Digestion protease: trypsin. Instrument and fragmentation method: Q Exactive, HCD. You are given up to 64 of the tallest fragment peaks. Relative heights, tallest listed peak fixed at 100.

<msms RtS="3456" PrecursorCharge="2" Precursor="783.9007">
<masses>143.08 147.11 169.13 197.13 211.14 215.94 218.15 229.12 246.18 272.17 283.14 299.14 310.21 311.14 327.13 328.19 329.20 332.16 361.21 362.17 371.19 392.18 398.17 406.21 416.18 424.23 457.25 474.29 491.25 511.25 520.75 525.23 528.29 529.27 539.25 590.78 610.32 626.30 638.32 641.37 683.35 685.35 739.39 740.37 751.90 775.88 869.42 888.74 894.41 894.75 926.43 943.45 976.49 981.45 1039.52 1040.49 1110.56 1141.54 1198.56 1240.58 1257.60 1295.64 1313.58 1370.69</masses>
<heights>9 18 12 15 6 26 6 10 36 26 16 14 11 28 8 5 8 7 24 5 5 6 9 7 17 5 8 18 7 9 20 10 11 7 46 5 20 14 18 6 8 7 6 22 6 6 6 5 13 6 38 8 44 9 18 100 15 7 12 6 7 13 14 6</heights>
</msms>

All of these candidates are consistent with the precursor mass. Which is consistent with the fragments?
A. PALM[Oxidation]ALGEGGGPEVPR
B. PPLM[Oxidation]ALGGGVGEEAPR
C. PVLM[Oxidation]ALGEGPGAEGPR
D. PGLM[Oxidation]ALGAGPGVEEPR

Answer: C

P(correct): 0.99
Fragment ions:
272.17: y2
329.20: y3
529.27: y5
683.35: y7
740.37: y8
869.42: y9
926.43: y10
1039.52: y11
1110.56: y12
1257.60: y13
1370.69: y14
197.13: b2
310.21: b3
457.25: b4
528.29: b5
641.37: b6
1295.64: b14
362.17: y8-NH3++
511.25: y11-H2O++
1240.58: y13-NH3
169.13: a2
283.14: internal GPGA
332.16: internal LM[Oxidation]A
371.19: internal ALGE